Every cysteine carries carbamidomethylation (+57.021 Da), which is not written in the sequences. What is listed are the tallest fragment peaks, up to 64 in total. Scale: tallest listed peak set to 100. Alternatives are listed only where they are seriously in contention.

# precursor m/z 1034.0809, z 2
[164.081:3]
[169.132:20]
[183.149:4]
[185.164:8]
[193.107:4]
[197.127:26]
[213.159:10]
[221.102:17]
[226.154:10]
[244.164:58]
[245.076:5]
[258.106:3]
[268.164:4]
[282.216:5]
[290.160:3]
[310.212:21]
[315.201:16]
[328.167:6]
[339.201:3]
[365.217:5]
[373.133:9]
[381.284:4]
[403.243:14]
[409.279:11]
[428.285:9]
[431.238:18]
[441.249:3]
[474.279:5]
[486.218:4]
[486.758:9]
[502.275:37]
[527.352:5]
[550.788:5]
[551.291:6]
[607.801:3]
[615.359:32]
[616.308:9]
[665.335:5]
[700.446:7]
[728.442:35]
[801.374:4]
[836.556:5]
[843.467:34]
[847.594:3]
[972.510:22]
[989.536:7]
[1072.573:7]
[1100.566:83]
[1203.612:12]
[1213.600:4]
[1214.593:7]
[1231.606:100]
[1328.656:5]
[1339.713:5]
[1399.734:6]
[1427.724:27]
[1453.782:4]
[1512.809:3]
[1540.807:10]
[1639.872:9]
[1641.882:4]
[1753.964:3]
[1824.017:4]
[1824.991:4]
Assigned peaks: 164.081 -> b1, 169.132 -> int PV-CO, 185.164 -> int VI-CO, 193.107 -> a2, 197.127 -> int PV, 213.159 -> int VI, 221.102 -> b2, 226.154 -> y2-H2O, 244.164 -> y2, 245.076 -> int DE, 258.106 -> int EQ, 268.164 -> int GPI, 290.160 -> a3, 310.212 -> int PVI, 315.201 -> y3, 328.167 -> int MPV, 339.201 -> int GPIA, 373.133 -> int DEQ, 403.243 -> a4, 409.279 -> int PVIV, 428.285 -> y4, 431.238 -> b4, 441.249 -> int MPVI, 474.279 -> a5, 486.218 -> int IDEQ, 486.758 -> b9²⁺, 502.275 -> b5, 527.352 -> y5, 550.788 -> b10²⁺, 551.291 -> b10²⁺ iso1, 615.359 -> b6, 616.308 -> b11²⁺, 700.446 -> a7, 728.442 -> b7, 836.556 -> y8, 843.467 -> b8, 972.510 -> b9, 1072.573 -> a10, 1100.566 -> b10, 1203.612 -> a11, 1213.600 -> b11-H2O, 1231.606 -> b11, 1328.656 -> b12, 1339.713 -> y12, 1399.734 -> a13, 1427.724 -> b13, 1512.809 -> a14, 1540.807 -> b14, 1639.872 -> b15
Top candidate: (+26.02)-HGPIALIDEQMPVIVIAPK
ID confidence: moderate
Next best: none found
Observed mass: 2066.147 Da

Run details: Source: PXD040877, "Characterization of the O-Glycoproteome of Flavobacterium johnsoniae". Sample species: Flavobacterium johnsoniae UW101. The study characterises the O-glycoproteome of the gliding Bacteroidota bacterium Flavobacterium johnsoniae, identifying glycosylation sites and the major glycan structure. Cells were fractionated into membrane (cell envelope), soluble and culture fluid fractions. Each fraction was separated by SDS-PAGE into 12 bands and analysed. The sample: strain: UW101; material: soluble fraction; extract: SDS-PAGE gel bands, trypsin digest. The protein sample was treated with trypsin for digestion. The spectra were recorded on Orbitrap Fusion Lumos.